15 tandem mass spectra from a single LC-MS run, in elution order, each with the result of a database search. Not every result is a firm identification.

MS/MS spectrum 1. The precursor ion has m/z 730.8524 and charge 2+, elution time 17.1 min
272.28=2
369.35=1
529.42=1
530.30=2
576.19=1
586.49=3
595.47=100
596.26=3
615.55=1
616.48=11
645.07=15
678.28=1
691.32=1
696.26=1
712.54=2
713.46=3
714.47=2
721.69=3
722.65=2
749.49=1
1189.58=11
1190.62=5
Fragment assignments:
mz,ion
586.49,y12-H2O(2+)
595.47,y12(2+)
645.07,y13(2+)
721.69,p-H2O(2+)
1189.58,y12
1190.62,y12 13C
Candidate: TAVPSGQEDATTAGR
How sure: high, 90%
Alternatives: none in contention
Precursor mass error: -0.0 ppm | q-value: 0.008 | Observed mass: 1459.690 Da | Residues the ladder does not order: T1-A2, P4-R15

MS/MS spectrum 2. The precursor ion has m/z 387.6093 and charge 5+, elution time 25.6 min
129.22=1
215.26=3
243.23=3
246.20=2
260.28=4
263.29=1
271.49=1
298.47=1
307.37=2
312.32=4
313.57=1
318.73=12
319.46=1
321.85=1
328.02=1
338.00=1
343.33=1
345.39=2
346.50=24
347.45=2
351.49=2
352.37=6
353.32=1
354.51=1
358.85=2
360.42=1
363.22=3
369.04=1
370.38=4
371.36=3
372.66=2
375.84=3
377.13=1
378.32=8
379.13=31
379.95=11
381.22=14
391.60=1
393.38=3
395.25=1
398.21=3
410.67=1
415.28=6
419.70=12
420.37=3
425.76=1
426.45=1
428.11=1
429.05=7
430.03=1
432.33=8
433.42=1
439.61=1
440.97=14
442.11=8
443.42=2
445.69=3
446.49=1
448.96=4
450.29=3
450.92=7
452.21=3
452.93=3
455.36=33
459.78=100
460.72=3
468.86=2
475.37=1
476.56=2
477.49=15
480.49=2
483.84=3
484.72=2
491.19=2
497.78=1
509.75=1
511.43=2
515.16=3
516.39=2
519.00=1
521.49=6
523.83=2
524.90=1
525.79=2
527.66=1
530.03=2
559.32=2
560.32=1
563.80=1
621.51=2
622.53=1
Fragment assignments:
mz,ion
318.73,y8(3+)
379.13,y6(2+)
440.97,b7(2+)
477.49,y8(2+)
Candidate: VC[+57.0215]LLHEKTPVSEH[+57.0215]VTK
How sure: very low, 35%
Alternatives: VC[+57.0215]LLHEKTPVSE[+57.0215]HVTK, very low, 15%
Observed mass: 1933.010 Da

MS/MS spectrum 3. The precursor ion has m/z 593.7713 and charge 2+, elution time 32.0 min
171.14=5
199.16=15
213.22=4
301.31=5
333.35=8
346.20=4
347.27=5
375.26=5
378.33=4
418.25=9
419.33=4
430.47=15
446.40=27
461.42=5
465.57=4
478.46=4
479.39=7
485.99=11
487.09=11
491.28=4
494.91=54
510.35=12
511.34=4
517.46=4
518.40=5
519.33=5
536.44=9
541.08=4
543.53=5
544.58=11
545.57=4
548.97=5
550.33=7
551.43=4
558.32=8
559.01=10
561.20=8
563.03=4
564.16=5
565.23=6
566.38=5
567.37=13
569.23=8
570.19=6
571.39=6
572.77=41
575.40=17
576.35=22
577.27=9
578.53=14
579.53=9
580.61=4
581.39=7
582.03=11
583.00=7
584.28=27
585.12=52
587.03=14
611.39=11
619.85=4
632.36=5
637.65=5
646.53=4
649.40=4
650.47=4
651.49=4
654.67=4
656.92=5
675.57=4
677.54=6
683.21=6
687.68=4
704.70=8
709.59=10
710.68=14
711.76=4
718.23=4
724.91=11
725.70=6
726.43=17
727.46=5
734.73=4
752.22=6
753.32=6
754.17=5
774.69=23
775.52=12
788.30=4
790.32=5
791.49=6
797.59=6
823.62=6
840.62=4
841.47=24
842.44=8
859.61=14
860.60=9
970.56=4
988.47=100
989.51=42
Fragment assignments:
mz,ion
199.16,b2
347.27,y2
461.42,b4
494.91,y7(2+)
510.35,y3
511.34,y3 13C
544.58,y8(2+)
558.32,b5-H2O
576.35,b5
577.27,b5 13C
585.12,p-H2O(2+)
611.39,y4
677.54,b6
726.43,y5
727.46,y5 13C
840.62,b7
841.47,y6
842.44,y6 13C
970.56,y7-H2O
988.47,y7
989.51,y7 13C
Candidate: VVFDDTYD[+57.0215]R
How sure: moderate, 75%
Alternatives: none in contention
Observed mass: 1185.528 Da

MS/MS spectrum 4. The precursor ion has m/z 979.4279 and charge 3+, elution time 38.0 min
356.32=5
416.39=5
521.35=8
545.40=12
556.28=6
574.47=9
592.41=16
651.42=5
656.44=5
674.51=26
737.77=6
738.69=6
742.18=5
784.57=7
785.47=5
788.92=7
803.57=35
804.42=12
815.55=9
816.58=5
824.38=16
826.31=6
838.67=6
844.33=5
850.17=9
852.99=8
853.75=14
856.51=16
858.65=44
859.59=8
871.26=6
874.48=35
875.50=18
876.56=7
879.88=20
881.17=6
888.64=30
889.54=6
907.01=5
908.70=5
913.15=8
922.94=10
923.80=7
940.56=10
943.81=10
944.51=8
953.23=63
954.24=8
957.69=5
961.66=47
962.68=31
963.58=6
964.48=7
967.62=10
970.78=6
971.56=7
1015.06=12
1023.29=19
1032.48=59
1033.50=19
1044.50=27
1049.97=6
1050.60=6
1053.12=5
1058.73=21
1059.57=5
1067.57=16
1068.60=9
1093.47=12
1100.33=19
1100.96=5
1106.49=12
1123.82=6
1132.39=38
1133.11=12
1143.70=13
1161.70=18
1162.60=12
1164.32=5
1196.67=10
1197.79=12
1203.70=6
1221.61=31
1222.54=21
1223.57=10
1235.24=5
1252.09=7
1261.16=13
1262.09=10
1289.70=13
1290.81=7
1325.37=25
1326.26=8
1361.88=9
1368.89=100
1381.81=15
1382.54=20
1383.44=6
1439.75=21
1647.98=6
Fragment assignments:
mz,ion
416.39,y3
545.40,y4
651.42,b6
656.44,y5-H2O
674.51,y5
788.92,b14(2+)
803.57,y6
804.42,y6 13C
815.55,b15-H2O(2+)
824.38,b15(2+)
852.99,b16(2+)
856.51,y7-H2O
858.65,y16(2+)
874.48,y7
875.50,y7 13C
888.64,b17(2+)
953.23,b18(2+)
961.66,y8
962.68,y8 13C
964.48,b9
1023.29,b20-H2O(2+)
1058.73,b21-H2O(2+)
1067.57,b21(2+)
1093.47,b10
1100.33,y20(2+)
1132.39,b22(2+)
1143.70,y21(2+) or y10-H2O
1161.70,y10
1162.60,y10 13C
1196.67,b23(2+)
1203.70,b11-H2O
1221.61,b11
1222.54,b11 13C
1261.16,b24(2+)
1289.70,y12
1290.81,y12 13C
1325.37,b25(2+)
1381.81,b26(2+)
Candidate: SHPEEASPEEQPEEAGAEASAEEEQLR
How sure: very high, 99%
Alternatives: none in contention
Precursor mass error: +0.9 ppm | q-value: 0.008 | Observed mass: 2935.262 Da | Residues the ladder does not order: S1-A6, P8-E9, P12-E14

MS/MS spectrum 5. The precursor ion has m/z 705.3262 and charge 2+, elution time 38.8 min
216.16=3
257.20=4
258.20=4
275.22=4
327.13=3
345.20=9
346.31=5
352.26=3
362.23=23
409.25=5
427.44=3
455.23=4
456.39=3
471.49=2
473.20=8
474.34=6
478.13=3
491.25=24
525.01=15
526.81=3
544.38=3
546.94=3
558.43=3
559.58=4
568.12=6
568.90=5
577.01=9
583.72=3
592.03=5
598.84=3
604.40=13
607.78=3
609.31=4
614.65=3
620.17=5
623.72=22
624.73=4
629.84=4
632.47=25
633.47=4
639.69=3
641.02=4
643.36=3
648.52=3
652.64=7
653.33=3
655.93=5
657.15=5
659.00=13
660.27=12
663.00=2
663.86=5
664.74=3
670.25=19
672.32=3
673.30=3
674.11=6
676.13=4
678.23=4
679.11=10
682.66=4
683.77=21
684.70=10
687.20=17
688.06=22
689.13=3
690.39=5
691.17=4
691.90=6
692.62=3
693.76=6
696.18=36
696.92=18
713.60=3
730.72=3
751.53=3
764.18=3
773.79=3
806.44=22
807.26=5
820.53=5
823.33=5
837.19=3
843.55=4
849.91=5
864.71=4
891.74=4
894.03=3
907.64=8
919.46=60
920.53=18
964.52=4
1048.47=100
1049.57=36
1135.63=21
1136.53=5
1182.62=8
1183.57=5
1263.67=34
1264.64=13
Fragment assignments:
mz,ion
257.20,y2-H2O
275.22,y2
345.20,y3-NH3
362.23,y3
491.25,y4
525.01,b8(2+)
544.38,b4
604.40,y5
632.47,b10(2+)
696.18,p-H2O(2+)
806.44,b6
807.26,b6 13C
919.46,b7
920.53,b7 13C
1048.47,b8
1049.57,b8 13C
1135.63,b9
1136.53,b9 13C
1182.62,y9
1183.57,y9 13C
1263.67,b10
1264.64,b10 13C
Candidate: [+57.0215]-GIC[+57.0215]RDFLESQQ
How sure: moderate, 80%
Alternatives: none in contention
Observed mass: 1408.638 Da

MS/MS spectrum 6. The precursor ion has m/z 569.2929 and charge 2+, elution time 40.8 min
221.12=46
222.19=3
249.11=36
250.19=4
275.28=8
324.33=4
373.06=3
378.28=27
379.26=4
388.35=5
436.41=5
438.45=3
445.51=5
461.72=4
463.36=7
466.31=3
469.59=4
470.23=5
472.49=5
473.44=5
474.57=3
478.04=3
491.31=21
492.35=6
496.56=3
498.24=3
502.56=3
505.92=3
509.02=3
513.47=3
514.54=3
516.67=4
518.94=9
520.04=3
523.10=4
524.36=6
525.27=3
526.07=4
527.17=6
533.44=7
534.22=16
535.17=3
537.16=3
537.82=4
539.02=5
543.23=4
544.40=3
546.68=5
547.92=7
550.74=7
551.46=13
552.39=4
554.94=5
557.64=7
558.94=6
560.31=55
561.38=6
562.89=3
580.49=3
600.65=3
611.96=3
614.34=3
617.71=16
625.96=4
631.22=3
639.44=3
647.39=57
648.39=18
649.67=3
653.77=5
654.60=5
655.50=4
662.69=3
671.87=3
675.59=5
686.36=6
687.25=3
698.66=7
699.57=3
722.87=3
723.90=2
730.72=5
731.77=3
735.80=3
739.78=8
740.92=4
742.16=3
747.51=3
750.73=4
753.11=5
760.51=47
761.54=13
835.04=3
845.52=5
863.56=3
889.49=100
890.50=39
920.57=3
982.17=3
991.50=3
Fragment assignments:
mz,ion
221.12,a2
249.11,b2
275.28,y3
378.28,b3
379.26,b3 13C
388.35,y4
491.31,b4
492.35,b4 13C
518.94,y9(2+)
647.39,y6
648.39,y6 13C
760.51,y7
761.54,y7 13C
845.52,b7-H2O
863.56,b7
889.49,y8
890.50,y8 13C
920.57,b8
991.50,b9
Candidate: TFEISD[+57.0215]IGAK
How sure: moderate, 75%
Alternatives: none in contention
Observed mass: 1136.571 Da

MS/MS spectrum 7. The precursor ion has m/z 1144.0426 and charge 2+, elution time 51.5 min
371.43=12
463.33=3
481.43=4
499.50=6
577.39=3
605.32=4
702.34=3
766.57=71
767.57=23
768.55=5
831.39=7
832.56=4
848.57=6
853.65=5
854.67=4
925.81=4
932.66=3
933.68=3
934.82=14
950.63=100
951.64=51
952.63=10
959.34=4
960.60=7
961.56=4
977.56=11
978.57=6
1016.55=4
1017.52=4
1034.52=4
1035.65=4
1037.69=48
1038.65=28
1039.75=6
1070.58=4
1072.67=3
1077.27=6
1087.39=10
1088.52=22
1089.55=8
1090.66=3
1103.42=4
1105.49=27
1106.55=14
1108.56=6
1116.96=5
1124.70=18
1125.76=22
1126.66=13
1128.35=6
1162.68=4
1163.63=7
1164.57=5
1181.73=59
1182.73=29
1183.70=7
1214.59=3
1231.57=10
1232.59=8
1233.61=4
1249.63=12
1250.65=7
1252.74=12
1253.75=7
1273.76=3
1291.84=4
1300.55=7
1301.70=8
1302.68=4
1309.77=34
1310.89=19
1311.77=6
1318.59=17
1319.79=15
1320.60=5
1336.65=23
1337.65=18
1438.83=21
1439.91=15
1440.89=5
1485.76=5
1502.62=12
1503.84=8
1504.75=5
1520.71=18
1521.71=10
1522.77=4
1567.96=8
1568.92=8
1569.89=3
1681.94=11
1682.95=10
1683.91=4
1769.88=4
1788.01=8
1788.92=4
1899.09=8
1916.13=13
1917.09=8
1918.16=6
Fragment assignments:
mz,ion
371.43,y3
481.43,y4-H2O
499.50,y4
577.39,a5
605.32,b5
702.34,b6-NH3
766.57,y7
767.57,y7 13C
831.39,b7-NH3
832.56,b7-NH3 13C
848.57,b7
853.65,y8
854.67,y8 13C
932.66,y9-H2O
934.82,y18(2+)
950.63,y9
951.64,y9 13C
960.60,b8-NH3
961.56,b8-NH3 13C
977.56,b8
978.57,b8 13C
1016.55,b9-H2O
1017.52,b9-NH3
1034.52,b9
1037.69,y10
1038.65,y10 13C
1072.67,y20(2+)
1088.52,b10-NH3
1089.55,b10-NH3 13C
1105.49,b10
1106.55,b10 13C
1124.70,y11
1162.68,b11
1163.63,y12-H2O
1164.57,y12-H2O 13C
1181.73,y12
1182.73,y12 13C
1231.57,b12-H2O
1249.63,b12
1250.65,b12 13C
1252.74,y13
1253.75,y13 13C
1291.84,y14-H2O
1309.77,y14
1310.89,y14 13C
1318.59,b13-H2O
1336.65,b13
1337.65,b13 13C
1438.83,y15
1439.91,y15 13C
1502.62,b15-H2O
1520.71,b15
1521.71,b15 13C
1567.96,y16
1568.92,y16 13C
1681.94,y17
1682.95,y17 13C
1769.88,b18-H2O
1788.01,b18
1788.92,b18 13C
Candidate: AAFEWNEEGAGSSPSPGLQPVR with an M+1 precursor
How sure: high, 90%
Alternatives: none in contention
Observed mass: 2286.071 Da (M+1 peak) | Residues the ladder does not order: F3-E4, P16-L18, P20-R22

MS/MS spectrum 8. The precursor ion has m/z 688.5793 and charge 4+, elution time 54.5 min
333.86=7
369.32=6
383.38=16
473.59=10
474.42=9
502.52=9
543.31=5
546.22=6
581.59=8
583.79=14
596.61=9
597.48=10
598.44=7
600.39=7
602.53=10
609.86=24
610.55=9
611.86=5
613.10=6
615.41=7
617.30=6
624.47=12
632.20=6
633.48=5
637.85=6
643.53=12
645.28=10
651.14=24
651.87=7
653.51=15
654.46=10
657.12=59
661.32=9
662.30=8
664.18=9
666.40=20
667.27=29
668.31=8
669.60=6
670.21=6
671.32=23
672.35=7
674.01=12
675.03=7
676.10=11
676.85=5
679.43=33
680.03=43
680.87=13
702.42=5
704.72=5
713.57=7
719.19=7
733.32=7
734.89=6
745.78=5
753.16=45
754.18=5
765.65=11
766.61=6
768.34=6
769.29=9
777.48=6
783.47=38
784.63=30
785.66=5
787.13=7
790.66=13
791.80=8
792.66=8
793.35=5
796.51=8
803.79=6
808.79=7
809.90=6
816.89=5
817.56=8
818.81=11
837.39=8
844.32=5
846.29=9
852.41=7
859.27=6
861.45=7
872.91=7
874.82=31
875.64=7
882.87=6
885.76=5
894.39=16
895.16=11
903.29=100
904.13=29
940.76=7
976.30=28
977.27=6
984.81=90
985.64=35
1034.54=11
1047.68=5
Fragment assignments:
mz,ion
502.52,y15(3+) or b9(2+)
581.59,y12(2+)
583.79,y17(3+)
624.47,b11(2+)
645.28,y7-H2O
657.12,y19(3+)
702.42,y14(2+)
753.16,y15(2+)
769.29,b21(3+)
783.47,b7
874.82,y17(2+)
903.29,y18(2+)
984.81,y19(2+)
1034.54,y20(2+)
Candidate: HIDC[+57.0215]ASVYGN[+0.9840]ETEIGEALKESVGSGK
How sure: high, 85%
Alternatives: HIDC[+57.0215]ASVYGNETEIGEALKESVGSGK with an M+1 precursor, very low, 10%
Precursor mass error: +6.4 ppm | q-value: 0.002 | Observed mass: 2750.288 Da | Residues the ladder does not order: H1-S6, N10-E11, E13-I14, G15-S21, V22-K26

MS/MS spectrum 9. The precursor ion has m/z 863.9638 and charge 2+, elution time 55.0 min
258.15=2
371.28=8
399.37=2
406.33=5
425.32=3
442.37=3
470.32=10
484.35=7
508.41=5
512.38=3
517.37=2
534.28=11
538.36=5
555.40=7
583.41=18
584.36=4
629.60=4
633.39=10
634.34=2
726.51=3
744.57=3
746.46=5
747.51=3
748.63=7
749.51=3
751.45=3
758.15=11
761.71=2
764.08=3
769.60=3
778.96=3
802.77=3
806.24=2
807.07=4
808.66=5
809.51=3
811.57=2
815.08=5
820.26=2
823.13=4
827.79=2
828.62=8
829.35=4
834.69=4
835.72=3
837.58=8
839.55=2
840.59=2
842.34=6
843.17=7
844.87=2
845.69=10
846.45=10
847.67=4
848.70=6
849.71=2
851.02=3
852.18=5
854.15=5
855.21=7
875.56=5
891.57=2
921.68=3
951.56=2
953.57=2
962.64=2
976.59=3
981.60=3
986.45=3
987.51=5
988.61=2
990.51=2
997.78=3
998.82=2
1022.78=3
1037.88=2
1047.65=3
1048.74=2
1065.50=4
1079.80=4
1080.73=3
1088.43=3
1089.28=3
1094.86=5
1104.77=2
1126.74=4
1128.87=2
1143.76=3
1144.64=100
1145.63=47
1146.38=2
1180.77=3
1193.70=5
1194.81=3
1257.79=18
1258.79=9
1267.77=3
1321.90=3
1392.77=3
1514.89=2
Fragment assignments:
mz,ion
406.33,y3
442.37,a4
470.32,b4
517.37,y4-NH3
534.28,y4
555.40,a5
583.41,b5
584.36,b5 13C
633.39,y5
634.34,y5 13C
746.46,y6
747.51,y6 13C
751.45,b7
875.56,y7
953.57,a9
976.59,y8
981.60,b9
1047.65,y9
1144.64,y10
1145.63,y10 13C
1193.70,b11
1194.81,b11 13C
1257.79,y11
1258.79,y11 13C
1321.90,b12
1392.77,b13
Candidate: [+57.0215]-VLAELPATELVQAC[+57.0215]R
How sure: low, 45%
Alternatives: VLAE[+57.0215]LPATELVQAC[+57.0215]R, very low, 30%
Observed mass: 1725.913 Da

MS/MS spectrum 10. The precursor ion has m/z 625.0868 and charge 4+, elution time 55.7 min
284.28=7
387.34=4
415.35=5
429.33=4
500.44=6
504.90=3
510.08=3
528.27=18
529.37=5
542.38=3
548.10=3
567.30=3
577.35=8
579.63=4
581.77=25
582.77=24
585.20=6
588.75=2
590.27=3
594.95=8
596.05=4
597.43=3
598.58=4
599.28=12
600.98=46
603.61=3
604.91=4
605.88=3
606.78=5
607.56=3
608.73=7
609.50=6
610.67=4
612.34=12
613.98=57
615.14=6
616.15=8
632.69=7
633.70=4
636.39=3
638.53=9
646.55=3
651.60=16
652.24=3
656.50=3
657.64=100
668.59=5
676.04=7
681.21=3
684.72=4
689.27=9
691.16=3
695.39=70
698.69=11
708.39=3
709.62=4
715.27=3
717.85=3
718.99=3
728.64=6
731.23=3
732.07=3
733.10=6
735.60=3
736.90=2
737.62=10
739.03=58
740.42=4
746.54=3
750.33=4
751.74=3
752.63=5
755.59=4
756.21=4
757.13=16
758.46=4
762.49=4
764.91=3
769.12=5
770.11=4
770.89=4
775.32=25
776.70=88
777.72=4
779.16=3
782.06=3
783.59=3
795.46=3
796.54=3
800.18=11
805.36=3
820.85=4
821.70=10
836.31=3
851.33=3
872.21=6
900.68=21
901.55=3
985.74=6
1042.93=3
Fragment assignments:
mz,ion
284.28,b3
415.35,b4
528.27,b5
529.37,b5 13C
581.77,y16(3+)
600.98,y17(3+)
638.53,y18(3+)
657.64,y19(3+)
695.39,y20(3+)
739.03,y21(3+)
755.59,b8
757.13,y14(2+)
776.70,y22(3+)
800.18,y23(3+)
821.70,y15(2+)
900.68,y17(2+)
Candidate: VALMLGIGTEGPH[+57.0215]VGLVQASEHPK
How sure: low, 60%
Alternatives: VALMLGIGTE[+57.0215]GPHVGLVQASEHPK, very low, 10%
Observed mass: 2496.318 Da

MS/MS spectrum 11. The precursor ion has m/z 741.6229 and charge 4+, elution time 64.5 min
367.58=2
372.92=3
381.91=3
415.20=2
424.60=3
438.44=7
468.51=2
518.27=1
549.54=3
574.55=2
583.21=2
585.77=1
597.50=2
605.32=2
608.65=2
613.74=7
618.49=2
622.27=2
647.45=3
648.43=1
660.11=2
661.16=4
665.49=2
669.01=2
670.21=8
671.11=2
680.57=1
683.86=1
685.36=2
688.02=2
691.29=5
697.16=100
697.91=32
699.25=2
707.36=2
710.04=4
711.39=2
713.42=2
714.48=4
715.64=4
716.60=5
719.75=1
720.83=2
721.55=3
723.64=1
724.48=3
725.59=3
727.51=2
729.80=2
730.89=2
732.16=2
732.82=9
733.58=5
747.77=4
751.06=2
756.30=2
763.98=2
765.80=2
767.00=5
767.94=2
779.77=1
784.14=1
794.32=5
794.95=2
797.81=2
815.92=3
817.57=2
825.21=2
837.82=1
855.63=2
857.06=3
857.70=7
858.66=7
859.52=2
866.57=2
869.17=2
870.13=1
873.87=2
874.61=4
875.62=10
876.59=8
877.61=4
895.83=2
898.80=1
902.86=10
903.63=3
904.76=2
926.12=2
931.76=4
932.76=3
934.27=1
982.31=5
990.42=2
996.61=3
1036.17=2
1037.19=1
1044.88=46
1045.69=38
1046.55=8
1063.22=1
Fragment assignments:
mz,ion
697.16,y17(3+)
875.62,b7
902.86,y22(3+)
1044.88,y17(2+)
Candidate: EKPYFPIPEDC[+57.0215]TFIQ[+0.9840]NVPLEDRVR
How sure: low, 45%
Alternatives: EKPYFPIPEDC[+57.0215]TFIQN[+0.9840]VPLEDRVR, very low, 35%; EKPYFPIPEDC[+57.0215]TFIQNVPLEDRVR with an M+1 precursor, very low, 5%
Observed mass: 2962.462 Da

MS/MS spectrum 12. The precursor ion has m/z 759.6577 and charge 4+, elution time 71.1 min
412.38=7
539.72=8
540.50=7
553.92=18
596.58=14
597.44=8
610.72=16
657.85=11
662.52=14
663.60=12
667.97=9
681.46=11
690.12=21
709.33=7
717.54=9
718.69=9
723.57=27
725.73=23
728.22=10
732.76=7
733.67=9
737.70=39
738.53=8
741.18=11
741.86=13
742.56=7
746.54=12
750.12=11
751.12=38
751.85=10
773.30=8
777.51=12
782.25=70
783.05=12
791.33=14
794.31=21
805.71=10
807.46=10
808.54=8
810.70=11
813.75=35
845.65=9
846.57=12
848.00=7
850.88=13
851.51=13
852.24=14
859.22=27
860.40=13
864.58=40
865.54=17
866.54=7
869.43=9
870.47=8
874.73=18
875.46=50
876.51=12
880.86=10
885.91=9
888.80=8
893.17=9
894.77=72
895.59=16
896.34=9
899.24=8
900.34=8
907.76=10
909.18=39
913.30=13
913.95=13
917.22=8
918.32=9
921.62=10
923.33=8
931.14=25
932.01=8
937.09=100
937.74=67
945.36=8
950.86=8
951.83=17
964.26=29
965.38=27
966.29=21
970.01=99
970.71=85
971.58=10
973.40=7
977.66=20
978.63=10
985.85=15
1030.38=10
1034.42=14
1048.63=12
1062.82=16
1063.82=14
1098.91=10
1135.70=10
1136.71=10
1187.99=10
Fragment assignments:
mz,ion
412.38,y3
662.52,y5
725.73,b15(2+)
732.76,y21(3+)
737.70,y14(2+)
742.56,a8
777.51,y6
782.25,b16(2+)
794.31,y15(2+)
851.51,y16(2+)
859.22,b18(2+)
864.58,y7
865.54,y7 13C
894.77,b19(2+)
909.18,y17(2+)
970.01,y29(3+)
977.66,y8
978.63,y8 13C
1030.38,b22(2+)
1034.42,y19(2+)
1048.63,y9
1062.82,y20(2+)
1135.70,y10
1187.99,b25(2+)
Candidate: KIADALASAAGHLDDLPGALSALSDLHAH[+57.0215]K
How sure: low, 45%
Alternatives: KIADALASAAGHLDDLPGALSALSDLH[+57.0215]AHK, very low, 25%
Observed mass: 3034.602 Da

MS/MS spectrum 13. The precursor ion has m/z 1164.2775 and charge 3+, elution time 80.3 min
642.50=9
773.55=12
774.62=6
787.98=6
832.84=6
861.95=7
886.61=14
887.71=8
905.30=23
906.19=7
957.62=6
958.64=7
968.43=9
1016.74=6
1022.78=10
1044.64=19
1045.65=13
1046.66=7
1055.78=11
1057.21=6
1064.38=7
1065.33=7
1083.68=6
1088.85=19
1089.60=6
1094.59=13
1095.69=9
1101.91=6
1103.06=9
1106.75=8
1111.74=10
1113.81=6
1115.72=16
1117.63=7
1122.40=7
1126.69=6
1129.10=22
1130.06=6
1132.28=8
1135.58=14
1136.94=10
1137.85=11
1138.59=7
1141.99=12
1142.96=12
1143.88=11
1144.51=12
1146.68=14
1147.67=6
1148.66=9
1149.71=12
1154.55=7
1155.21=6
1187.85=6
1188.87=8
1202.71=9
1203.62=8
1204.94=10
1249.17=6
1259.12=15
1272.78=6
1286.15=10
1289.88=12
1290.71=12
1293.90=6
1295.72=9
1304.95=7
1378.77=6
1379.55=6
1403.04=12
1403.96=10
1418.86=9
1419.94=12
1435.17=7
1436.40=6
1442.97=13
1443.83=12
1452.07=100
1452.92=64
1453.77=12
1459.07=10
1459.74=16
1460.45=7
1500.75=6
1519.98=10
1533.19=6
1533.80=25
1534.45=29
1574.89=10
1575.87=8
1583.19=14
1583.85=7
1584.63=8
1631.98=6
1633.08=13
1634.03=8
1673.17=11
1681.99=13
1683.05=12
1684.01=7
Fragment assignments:
mz,ion
642.50,y6
773.55,y7
774.62,y7 13C
787.98,y16(2+)
886.61,y8
887.71,y8 13C
905.30,y18(2+)
957.62,y9
958.64,b15(2+)
968.43,y26(3+)
1022.78,y27(3+)
1044.64,y10 or b17(2+)
1055.78,y28(3+)
1083.68,b9-NH3
1088.85,y29(3+)
1115.72,y11
1117.63,y21(2+)
1144.51,b19(2+)
1202.71,y12
1203.62,y12 13C
1272.78,y13-NH3
1289.88,y13
1403.04,y14 or y25(2+)
1419.94,b11
1452.07,y26(2+)
1574.89,y16
1575.87,y16 13C
1583.19,y28(2+)
1681.99,b13
1683.05,b13 13C
Candidate: LLVVYPWTQRYFDSFGDLSSASAIMGNPKVK with an M+1 precursor
How sure: moderate, 65%
Alternatives: LLVVYPWTQ[+0.9840]RYFDSFGDLSSASAIMGNPKVK, very low, 15%; LLVVYPWTQRYFDSFGDLSSASAIMGN[+0.9840]PKVK, very low, 15%
Observed mass: 3489.811 Da (M+1 peak)

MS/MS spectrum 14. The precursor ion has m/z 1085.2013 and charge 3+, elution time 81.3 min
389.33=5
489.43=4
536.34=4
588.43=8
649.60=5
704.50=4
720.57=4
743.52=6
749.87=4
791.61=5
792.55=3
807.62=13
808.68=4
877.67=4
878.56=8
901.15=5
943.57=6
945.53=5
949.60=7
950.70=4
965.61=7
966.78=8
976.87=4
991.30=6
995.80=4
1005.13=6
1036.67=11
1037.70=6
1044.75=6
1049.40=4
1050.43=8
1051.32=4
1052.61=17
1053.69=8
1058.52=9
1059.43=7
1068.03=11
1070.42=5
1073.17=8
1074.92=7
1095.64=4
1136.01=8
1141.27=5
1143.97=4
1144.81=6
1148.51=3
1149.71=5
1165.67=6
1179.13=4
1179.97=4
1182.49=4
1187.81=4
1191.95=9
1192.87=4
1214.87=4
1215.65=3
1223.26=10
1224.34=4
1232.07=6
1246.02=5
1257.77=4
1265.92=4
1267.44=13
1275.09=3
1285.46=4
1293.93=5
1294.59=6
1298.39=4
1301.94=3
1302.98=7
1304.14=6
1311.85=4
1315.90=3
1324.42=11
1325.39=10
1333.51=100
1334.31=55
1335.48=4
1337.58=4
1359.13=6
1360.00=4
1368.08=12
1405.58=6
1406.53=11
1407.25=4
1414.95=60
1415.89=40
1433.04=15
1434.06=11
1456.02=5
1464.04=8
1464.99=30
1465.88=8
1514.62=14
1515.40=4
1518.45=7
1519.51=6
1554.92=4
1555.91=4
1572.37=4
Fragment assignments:
mz,ion
389.33,y4
536.34,y5
588.43,b5
720.57,y7
807.62,y8
808.68,y8 13C
878.56,y9
965.61,y10
1052.61,y11
1053.69,y11 13C
1068.03,y20-H2O(2+)
1165.67,y12
1191.95,y22(2+)
1257.77,b10
1267.44,b22(2+)
1333.51,y24(2+)
1337.58,y14
1406.53,y25-H2O(2+) or y25-NH3(2+)
1414.95,y25(2+)
1433.04,b25(2+)
1464.99,y26(2+)
1514.62,y27(2+)
Candidate: LLVVYPWTQ[+0.9840]RYFDSFGDLSSASAIM[+15.9949]GNAK
How sure: high, 85%
Alternatives: none in contention
Precursor mass error: +0.6 ppm | Observed mass: 3252.582 Da | Residues the ladder does not order: P6-W7, T8-R10, Y11-F15, G16-D17, A23-I24, G26-K29

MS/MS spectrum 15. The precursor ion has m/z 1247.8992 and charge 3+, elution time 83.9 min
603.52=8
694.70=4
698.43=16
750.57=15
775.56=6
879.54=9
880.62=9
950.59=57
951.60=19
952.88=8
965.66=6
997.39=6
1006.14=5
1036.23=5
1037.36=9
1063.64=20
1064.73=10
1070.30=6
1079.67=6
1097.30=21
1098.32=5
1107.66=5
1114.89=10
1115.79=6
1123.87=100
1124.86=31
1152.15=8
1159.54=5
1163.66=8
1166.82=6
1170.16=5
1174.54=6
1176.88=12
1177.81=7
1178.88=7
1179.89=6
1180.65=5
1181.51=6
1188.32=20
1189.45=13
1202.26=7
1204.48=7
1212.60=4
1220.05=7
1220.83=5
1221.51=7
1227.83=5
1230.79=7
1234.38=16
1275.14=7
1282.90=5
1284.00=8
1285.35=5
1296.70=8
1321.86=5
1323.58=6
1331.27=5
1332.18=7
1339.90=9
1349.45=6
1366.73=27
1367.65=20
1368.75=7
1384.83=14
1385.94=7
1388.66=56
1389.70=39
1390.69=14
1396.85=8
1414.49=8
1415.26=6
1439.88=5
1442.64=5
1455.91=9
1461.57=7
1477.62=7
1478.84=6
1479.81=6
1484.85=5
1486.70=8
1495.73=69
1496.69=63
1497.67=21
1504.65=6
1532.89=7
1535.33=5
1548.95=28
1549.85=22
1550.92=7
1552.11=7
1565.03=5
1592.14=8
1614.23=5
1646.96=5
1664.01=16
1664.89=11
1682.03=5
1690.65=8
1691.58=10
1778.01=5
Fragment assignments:
mz,ion
603.52,y5
750.57,y6
879.54,y7
950.59,y8
951.60,y8 13C
965.66,b8
1063.64,y9
1064.73,y9 13C
1079.67,b9
1123.87,y19(2+)
1176.88,y10
1366.73,b11
1367.65,b11 13C
1396.85,b23(2+)
1495.73,b12
1496.69,b12 13C
1548.95,y13
1549.85,y13 13C
1646.96,y14-NH3
1664.01,y14
1664.89,y14 13C
Candidate: WKGFSDEDNTWEPEEN[+0.9840]LDC[+57.0215]PDLIAEFLQSQK
How sure: moderate, 70%
Alternatives: WKGFSDEDNTWEPEENLDC[+57.0215]PDLIAEFLQSQK with an M+1 precursor, very low, 5%
Observed mass: 3740.676 Da

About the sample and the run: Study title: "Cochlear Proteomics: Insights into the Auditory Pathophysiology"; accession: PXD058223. Sampled organism(s): Mus musculus. Experimental condition: strain: BALB/c; material: cochlea. Proteins were cut into peptides with trypsin. Mass spectrometer LTQ Orbitrap Velos, fragmentation CID. MS2 resolution: low (0.5 m/z tolerance).